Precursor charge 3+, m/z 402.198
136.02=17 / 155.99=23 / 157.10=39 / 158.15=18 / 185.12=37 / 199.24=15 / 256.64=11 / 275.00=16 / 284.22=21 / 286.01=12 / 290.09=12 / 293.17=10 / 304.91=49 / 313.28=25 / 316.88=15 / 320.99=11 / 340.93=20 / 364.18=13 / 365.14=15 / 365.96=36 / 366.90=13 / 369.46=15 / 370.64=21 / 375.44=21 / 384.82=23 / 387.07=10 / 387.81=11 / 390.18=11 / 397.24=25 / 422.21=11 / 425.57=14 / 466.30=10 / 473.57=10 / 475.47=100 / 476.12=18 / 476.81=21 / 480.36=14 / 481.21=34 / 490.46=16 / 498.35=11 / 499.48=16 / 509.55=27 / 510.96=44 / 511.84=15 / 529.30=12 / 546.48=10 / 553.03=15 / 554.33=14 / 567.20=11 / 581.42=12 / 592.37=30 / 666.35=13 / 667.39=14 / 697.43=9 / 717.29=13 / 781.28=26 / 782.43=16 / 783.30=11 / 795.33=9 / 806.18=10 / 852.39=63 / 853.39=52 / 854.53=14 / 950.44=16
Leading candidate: ALAPADLMEHH
Estimated probability: 0.99
PTMs: none
Share of listed intensity explained: 31%
Protein: Mediator of RNA polymerase II transcription subunit 1 (MED1, Q15648)
Location: 940-950
Species: Homo sapiens
Measured neutral mass: 1203.572 Da
Peptide ends: one end was not made by the enzyme
Order not shown by the fragments: none
Interpreted peaks:
* 155.99 = y1
* 157.10 = a2
* 185.12 = b2
* 293.17 = y2
* 422.21 = y3
* 475.47 = y8^2
* 510.96 = y9^2
* 553.03 = y4
* 567.20 = y10^2
* 666.35 = y5
* 781.28 = y6
* 782.43 = y6 13C
* 852.39 = y7

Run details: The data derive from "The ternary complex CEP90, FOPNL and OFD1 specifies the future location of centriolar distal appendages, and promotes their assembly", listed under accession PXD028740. Source species: Homo sapiens. Experimental condition: strain: HEK293 Flp-In T-REx; material: centrosome-nucleus complexes; extract: streptavidin pull-down (BioID). The protease here was trypsin. MS instrument: Orbitrap Fusion | fragmentation: CID. Expect fragment mass errors of up to 0.5 m/z.